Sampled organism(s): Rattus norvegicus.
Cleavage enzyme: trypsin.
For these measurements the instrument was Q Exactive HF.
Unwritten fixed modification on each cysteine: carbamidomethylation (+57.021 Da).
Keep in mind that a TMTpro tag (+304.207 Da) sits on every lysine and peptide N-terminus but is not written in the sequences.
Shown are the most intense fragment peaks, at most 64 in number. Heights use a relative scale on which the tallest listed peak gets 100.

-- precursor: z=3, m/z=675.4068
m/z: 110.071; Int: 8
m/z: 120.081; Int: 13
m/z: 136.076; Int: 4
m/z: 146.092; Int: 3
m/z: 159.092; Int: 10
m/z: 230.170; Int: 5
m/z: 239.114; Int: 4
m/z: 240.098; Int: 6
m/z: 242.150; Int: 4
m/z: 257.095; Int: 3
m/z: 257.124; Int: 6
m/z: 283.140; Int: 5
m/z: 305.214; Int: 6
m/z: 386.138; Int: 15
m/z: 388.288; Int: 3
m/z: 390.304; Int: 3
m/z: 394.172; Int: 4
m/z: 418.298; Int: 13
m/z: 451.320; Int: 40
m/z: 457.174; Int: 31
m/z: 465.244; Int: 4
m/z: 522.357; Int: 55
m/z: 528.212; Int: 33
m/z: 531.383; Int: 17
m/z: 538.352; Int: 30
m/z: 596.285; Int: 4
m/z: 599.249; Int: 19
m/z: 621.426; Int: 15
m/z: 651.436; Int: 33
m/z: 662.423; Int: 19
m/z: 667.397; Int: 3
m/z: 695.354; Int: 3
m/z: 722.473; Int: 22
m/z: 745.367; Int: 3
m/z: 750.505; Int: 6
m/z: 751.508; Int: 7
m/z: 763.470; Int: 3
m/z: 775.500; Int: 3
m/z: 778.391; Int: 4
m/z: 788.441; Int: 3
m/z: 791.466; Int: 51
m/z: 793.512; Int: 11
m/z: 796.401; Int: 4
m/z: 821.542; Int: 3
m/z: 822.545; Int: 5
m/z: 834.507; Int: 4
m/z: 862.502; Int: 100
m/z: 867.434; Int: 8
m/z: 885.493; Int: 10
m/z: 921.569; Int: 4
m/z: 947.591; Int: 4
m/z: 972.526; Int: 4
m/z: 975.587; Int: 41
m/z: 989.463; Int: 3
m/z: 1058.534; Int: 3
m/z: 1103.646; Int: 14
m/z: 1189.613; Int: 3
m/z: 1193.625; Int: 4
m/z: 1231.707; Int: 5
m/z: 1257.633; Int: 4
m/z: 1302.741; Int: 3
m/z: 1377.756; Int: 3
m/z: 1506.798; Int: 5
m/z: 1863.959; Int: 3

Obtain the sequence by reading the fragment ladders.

Precursor (3+) at m/z 675.4068: neutral mass 2023.199 Da.

y series, C-terminal residue first, counted from water plus a proton (19.018):
y1 451.320: +432.302 = K(+304.21)
y2 522.357: +71.037 = A
y3 621.426: +99.069 = V
y4 722.473: +101.047 = T
y5 793.512: +71.039 = A
y6 921.569: +128.057 = Q
Step from the last y ion to MH+: 1102.64 = an unread stretch

In the b series, reading runs from the N-terminus and begins at a proton (1.007):
b1 418.298: +417.291 = L/I with the terminal +304.21
b2 531.383: +113.085 = L/I
b3 662.423: +131.040 = M
b4 791.466: +129.043 = E
b5 862.502: +71.036 = A
b6 975.587: +113.085 = L/I
b7 1103.646: +128.059 = Q
b8 1231.707: +128.061 = Q
b9 1302.741: +71.034 = A

The assignment is IIMEAIQQATVAK, and calculation gives its mass as 2023.200 Da. These steps cannot tell L from I.

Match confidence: 99%
Annotated peaks:
- 862.502: b5
- 522.357: y2
- 791.466: b4
- 975.587: b6
- 451.320: y1
- 722.473: y4
- 662.423: b3
- 531.383: b2
- 621.426: y3
- 1103.646: b7
- 418.298: b1
- 793.512: y5
- 257.124: QQ internal
- 305.214: intact tag
- 1231.707: b8
- 242.150: IQ internal
- 834.507: a5
- 921.569: y6
- 947.591: a6
- 1302.741: b9
- 763.470: a4
- 390.304: a1
- 775.500: y5-H2O